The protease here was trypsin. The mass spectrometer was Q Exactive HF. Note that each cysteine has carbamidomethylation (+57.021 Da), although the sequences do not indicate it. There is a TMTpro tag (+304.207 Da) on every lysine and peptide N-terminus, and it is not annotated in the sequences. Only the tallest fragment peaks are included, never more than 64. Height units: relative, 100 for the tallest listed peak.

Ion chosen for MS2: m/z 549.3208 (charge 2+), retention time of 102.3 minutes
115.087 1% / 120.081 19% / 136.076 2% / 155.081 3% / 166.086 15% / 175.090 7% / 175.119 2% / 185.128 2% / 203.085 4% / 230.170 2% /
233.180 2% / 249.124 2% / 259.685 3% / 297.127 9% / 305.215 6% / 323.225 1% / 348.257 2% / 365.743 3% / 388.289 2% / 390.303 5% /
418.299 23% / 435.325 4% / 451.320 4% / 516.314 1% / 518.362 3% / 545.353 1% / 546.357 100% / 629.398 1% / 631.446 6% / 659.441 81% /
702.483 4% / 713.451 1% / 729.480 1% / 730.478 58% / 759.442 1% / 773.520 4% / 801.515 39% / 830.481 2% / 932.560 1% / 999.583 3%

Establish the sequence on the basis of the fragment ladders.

The precursor sits at m/z 549.3208 with charge 2+, so the neutral mass is 1096.627 Da.

Take a proton (1.007) as the start and read the b series from the N-terminus:
b1 418.299: +417.292 = L/I with the terminal +304.21
b2 546.357: +128.058 = Q
b3 659.441: +113.084 = L/I
b4 730.478: +71.037 = A
b5 801.515: +71.037 = A
b6 932.560: +131.045 = M
MH+ - H2O - last b ion: 147.06 = F

Match: LQLAAMF, calculated mass 1096.628 Da. Caveat: nothing in these steps tells L from I.

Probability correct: 0.99
Assigned peaks:
| m/z | ion |
|---|---|
| 120.081 | imm(F) |
| 166.086 | y(1) |
| 175.090 | internal-AM-28 |
| 185.128 | internal-LA |
| 203.085 | internal-AM |
| 297.127 | y(2) |
| 305.215 | cleaved tag |
| 390.303 | a(1) |
| 418.299 | b(1) |
| 518.362 | a(2) |
| 546.357 | b(2) |
| 631.446 | a(3) |
| 659.441 | b(3) |
| 702.483 | a(4) |
| 713.451 | b(4)-17 |
| 730.478 | b(4) |
| 773.520 | a(5) |
| 801.515 | b(5) |
| 932.560 | b(6) |